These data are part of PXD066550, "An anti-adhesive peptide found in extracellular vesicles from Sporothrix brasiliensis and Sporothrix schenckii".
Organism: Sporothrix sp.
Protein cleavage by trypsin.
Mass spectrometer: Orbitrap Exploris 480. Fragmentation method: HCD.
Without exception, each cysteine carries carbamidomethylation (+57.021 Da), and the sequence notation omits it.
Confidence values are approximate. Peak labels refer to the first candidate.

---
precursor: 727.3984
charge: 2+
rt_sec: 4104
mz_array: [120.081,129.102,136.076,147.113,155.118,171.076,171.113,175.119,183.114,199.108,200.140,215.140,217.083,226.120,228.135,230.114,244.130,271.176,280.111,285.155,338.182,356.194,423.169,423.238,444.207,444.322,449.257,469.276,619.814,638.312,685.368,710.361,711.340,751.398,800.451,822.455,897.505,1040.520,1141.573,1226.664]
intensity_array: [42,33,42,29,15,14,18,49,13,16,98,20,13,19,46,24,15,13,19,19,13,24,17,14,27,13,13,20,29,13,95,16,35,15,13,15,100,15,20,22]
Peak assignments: 147.113 [y1+ +K]; 800.451 [y7+]; 897.505 [y8+ +P]; 449.257 [y8++]; 1226.664 [y11+ +TDL]; 228.135 [b2+ +NI]; 444.207 [b4+ +TD]; 751.398 [b7+ +LPP]; 129.102 [y1-H2O+]; 200.140 [a2+]; 638.312 [PPESNL internal]
Sequences that fit:
  NITDLPPESNLIK (confident, 99%)
Modified residues: none
Formula: C64H108N16O22
Calculated mass: 1452.7824 Da
Matched intensity: 38%
Cleavages seen: 6 of 12
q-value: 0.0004
Order not shown by the fragments: N1-I2, T3-D4, E8-I12